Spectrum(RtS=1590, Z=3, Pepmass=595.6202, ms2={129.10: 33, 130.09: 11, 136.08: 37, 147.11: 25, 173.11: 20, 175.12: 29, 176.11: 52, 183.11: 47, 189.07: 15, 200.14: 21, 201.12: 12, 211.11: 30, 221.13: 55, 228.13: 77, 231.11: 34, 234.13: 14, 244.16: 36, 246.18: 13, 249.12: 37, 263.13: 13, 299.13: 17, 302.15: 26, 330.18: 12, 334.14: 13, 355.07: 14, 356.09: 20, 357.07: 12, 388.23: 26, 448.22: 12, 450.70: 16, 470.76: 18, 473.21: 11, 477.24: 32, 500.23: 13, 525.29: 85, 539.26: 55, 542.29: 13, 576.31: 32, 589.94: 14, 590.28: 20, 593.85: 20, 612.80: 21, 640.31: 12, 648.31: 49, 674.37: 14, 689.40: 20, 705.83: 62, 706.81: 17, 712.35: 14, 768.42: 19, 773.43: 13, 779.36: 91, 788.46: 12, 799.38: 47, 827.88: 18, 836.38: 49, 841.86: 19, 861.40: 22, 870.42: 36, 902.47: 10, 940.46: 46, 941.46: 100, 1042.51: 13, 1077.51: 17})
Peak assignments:
175.12 → y1
388.23 → y4
525.29 → y5
640.31 → y6
768.42 → y7
940.46 → y9
1077.51 → y10
539.26 → y10(2+)
612.80 → y11(2+)
648.31 → y12(2+)
705.83 → y13(2+)
779.36 → y14(2+)
836.38 → y15(2+)
228.13 → b2
827.88 → y15-NH3(2+)
211.11 → b2-NH3
473.21 → b4-NH3
589.94 → parent-NH3(3+)
334.14 → internal FDA
590.28 → parent-NH3(3+) 13C
Peptide candidates:
1. LNFDAFHGDKDHGGVR [very high]
Molecular formula: C78H113N25O24
Monoisotopic mass: 1783.8390 Da
Precursor error: -0.1 ppm
Matched intensity: 41%
Cleavages seen: 12 of 15

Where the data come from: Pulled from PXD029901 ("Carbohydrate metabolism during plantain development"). The specimen is from Musa AAB Group. The sample: material: fruit pulp; extract: phenol extraction, ammonium acetate precipitation, tryptic digest. Protein cleavage by trypsin. Spectrometer: Q Exactive.